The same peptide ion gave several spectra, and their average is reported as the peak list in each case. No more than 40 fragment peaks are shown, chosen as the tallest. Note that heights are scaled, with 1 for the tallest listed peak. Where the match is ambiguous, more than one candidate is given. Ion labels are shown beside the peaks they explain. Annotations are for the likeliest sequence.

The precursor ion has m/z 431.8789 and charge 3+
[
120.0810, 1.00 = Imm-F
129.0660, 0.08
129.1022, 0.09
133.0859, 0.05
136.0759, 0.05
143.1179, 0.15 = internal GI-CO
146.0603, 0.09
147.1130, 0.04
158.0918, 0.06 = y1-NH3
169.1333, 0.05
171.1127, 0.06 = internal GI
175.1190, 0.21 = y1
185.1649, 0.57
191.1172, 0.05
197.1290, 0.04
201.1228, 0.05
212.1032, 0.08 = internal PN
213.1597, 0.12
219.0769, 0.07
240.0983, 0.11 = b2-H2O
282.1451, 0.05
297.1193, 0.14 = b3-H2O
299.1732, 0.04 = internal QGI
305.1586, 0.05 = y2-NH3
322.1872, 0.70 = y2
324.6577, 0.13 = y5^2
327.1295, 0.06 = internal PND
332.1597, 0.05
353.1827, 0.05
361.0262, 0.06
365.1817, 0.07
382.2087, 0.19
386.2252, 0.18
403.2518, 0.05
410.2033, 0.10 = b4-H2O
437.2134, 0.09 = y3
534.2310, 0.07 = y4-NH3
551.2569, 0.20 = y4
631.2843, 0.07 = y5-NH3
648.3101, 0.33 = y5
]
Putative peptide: EQGIAFPNDFR
Estimated probability: 99%
PTMs: none
Chemical formula: C58H84N16O18
Calculated monoisotopic mass: 1292.6149 Da
Share of listed intensity explained: 64%
Protein's organism: Escherichia coli

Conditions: Material from Escherichia coli was analysed. Fragmentation was done with HCD.